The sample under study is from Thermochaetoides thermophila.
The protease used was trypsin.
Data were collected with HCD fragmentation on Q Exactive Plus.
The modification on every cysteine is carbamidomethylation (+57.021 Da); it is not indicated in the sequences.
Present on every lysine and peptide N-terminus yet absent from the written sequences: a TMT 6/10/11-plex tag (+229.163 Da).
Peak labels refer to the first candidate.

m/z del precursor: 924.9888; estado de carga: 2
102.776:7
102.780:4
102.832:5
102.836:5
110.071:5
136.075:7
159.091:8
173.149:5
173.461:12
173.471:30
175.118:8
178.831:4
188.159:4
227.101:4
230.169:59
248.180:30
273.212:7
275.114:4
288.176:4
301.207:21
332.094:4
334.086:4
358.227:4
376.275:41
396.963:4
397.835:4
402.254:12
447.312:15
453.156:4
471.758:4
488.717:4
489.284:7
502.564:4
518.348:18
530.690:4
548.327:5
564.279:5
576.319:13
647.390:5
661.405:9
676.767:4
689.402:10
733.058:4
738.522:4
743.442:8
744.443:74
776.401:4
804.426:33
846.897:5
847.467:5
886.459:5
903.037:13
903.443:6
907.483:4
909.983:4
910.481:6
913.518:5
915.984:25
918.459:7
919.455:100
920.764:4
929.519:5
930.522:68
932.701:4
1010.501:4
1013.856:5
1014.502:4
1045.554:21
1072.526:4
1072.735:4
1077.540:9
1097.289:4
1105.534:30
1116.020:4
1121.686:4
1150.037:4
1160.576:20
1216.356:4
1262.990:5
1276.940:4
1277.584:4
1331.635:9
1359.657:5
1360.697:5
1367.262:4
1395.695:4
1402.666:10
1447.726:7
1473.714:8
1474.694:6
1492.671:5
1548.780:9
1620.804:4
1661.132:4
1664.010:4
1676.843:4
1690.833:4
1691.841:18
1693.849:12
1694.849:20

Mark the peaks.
{"y1+ +K": 376.275, "y2+ +A": 447.312, "y3+ +A": 518.348, "y4+ +E": 647.390, "y5+ +P": 744.443, "y6+ +W": 930.522, "y7+ +D": 1045.554, "y8+ +D": 1160.576, "y10+ +SI": 1360.697, "y11+ +S": 1447.726, "y12+ +T": 1548.780, "b1+ +A": 301.207, "b2+ +T": 402.254, "b3+ +S": 489.284, "b4+ +S": 576.319, "b5+ +I": 689.402, "b6+ +D": 804.426, "b7+ +D": 919.455, "b8+ +W": 1105.534, "b10+ +PE": 1331.635, "b11+ +A": 1402.666, "b12+ +A": 1473.714, "a1+": 273.212, "a4+": 548.327, "a5+": 661.405, "a8+": 1077.540, "prec-H2O++": 915.984, "internal-PE": 227.101, "W immonium": 159.091, "cleaved tag": 230.169}

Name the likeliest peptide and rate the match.
ATSSIDDWPEAAK
Est. probability: 99%

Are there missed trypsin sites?
Missed sites: 0.

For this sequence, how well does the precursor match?
Calculated m/z: 924.9908; error: -2.2 ppm.

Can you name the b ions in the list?
b1, b2, b3, b4, b5, b6, b7, b8, b10, b11 and b12.